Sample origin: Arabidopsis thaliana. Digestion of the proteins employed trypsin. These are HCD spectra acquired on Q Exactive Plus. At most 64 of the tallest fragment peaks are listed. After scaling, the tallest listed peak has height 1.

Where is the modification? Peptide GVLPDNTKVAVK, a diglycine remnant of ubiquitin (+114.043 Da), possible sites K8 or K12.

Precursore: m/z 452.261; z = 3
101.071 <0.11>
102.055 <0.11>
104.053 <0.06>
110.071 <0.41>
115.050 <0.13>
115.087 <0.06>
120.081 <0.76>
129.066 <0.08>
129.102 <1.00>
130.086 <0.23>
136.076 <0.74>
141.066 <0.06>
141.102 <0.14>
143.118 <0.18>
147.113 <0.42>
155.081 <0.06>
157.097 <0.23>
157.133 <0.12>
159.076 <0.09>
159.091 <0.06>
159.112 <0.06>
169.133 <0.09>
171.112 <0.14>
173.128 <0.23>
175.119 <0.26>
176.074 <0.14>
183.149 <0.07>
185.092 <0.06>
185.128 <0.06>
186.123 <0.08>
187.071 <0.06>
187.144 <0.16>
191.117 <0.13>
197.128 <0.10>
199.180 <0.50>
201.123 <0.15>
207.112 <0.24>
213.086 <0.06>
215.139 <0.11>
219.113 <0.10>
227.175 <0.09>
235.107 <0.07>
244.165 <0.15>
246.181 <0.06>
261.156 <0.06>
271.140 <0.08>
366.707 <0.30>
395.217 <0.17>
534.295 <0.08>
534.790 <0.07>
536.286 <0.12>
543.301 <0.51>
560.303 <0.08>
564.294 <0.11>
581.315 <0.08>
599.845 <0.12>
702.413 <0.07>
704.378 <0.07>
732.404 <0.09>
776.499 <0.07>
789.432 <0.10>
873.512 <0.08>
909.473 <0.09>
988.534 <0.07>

Evidence: y1 at 147.113, y3²⁺ at 159.112 and y2 at 246.181. Fits K8. Does not fit K12. Modified at K8: GVLPDNTK[+114.0429]VAVK.

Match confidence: high, 99%
Annotation: 147.113 y1, 246.181 y2, 159.112 y3²⁺, 873.512 y7, 988.534 y8, 543.301 y9²⁺, 599.845 y10²⁺, 157.097 b2, 130.086 y1-NH3, 534.295 y9-H2O²⁺, 534.790 y9-NH3²⁺, 129.102 a2